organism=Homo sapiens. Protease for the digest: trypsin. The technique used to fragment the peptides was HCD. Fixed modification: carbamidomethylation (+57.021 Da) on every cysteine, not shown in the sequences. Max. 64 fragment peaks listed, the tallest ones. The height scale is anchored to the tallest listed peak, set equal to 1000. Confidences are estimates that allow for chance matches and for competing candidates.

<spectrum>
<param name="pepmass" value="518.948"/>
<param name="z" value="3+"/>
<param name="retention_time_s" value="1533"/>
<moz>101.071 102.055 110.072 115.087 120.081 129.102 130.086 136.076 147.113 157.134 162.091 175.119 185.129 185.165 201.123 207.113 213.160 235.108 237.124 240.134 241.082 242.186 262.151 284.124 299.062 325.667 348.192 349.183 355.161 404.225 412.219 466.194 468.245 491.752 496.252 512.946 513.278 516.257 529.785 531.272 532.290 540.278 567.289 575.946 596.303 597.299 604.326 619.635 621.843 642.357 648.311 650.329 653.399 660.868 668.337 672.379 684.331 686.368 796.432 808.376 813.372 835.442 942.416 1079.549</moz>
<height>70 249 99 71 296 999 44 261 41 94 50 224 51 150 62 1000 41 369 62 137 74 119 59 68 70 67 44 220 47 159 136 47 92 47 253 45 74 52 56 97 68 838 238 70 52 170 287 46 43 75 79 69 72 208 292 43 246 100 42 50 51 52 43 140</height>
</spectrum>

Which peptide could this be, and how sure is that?
SFLKPGEKTYTQR
Conf.: confident, 99%
Alternatives: none in contention

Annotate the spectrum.
imm(Q)	101.07
imm(E)	102.06
imm(F)	120.08
imm(Y)	136.08
y1	175.12
a2	207.11
b2	235.11
int(LK)	242.19
int(PGE)	284.12
y5-H2O 2+	325.67
b3	348.19
y3	404.23
int(KPGE)	412.22
y8 2+	491.75
p-H2O 3+	512.95
p-H2O 3+ isotope	513.28
y9-H2O 2+	531.27
y9 2+	540.28
y4	567.29
y10 2+	604.33
y5-H2O	650.33
y11 2+	660.87
y5	668.34
y6	796.43
y9	1079.55

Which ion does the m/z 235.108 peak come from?
mz=235.108; ion=b2; description=the first 2 residues (SF), charge 1+

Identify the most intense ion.
Peak at m/z 207.113, assigned a2: the first 2 residues (SF), charge 1+, minus CO.

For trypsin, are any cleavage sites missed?
1 skipped, after K8.